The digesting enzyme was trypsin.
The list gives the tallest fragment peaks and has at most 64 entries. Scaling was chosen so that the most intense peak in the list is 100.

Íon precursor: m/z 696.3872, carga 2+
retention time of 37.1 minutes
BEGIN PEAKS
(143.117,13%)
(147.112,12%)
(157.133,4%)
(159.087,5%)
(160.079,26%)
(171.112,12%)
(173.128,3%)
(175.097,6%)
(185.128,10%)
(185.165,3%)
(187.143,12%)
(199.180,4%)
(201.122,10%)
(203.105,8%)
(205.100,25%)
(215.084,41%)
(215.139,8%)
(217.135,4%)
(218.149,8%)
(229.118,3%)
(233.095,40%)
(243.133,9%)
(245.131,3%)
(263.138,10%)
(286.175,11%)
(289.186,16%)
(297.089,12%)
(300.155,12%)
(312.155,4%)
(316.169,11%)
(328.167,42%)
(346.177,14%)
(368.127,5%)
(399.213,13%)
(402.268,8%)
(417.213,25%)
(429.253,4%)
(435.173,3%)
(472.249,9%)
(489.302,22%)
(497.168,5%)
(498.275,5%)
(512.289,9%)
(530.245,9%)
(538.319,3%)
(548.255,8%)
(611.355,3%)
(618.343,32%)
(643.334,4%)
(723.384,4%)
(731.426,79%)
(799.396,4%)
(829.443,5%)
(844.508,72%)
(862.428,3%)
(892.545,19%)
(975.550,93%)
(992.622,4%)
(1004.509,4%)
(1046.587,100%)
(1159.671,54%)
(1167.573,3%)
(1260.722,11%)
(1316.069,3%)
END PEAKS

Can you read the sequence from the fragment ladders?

The 2+ precursor ion, m/z 696.3872, has neutral mass 1390.760 Da.

Reading from the C-terminal end, the y series starts at water plus a proton (19.018):
y1 147.112: +128.094 = K
y2 218.149: +71.037 = A
y3 289.186: +71.037 = A
y4 402.268: +113.082 = L/I
y5 489.302: +87.034 = S
y6 618.343: +129.041 = E
y7 731.426: +113.083 = L/I
y8 844.508: +113.082 = L/I
y9 975.550: +131.042 = M
y10 1046.587: +71.037 = A
y11 1159.671: +113.084 = L/I
y12 1260.722: +101.051 = T
From the final y ion to the whole peptide (MH+): 131.05 = M

b ions, from the N-terminus, starting at a proton (1.007):
b2 233.095: +232.088 = a gap that could be M + T
b3 346.177: +113.082 = L/I
b4 417.213: +71.036 = A
b5 548.255: +131.042 = M

Match = MTIAMLLESIAAK, mass (calc.) = 1390.756 Da. The ladders do not distinguish L from I.

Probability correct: 99%
Peak identities:
m/z 147.112: y1
m/z 157.133: internal IA-CO
m/z 185.128: internal IA
m/z 187.143: internal TI-CO
m/z 201.122: y2-NH3
m/z 205.100: a2
m/z 215.084: b2-H2O
m/z 215.139: internal TI
m/z 217.135: internal ML-CO
m/z 218.149: y2
m/z 233.095: b2
m/z 243.133: internal LE
m/z 245.131: internal ML
m/z 286.175: internal TIA
m/z 289.186: y3
m/z 316.169: internal IAM
m/z 328.167: b3-H2O
m/z 346.177: b3
m/z 402.268: y4
m/z 417.213: b4
m/z 429.253: internal IAML
m/z 489.302: y5
m/z 530.245: b5-H2O
m/z 548.255: b5
m/z 618.343: y6
m/z 643.334: b6-H2O
m/z 731.426: y7
m/z 844.508: y8
m/z 975.550: y9
m/z 1046.587: y10
m/z 1159.671: y11
m/z 1260.722: y12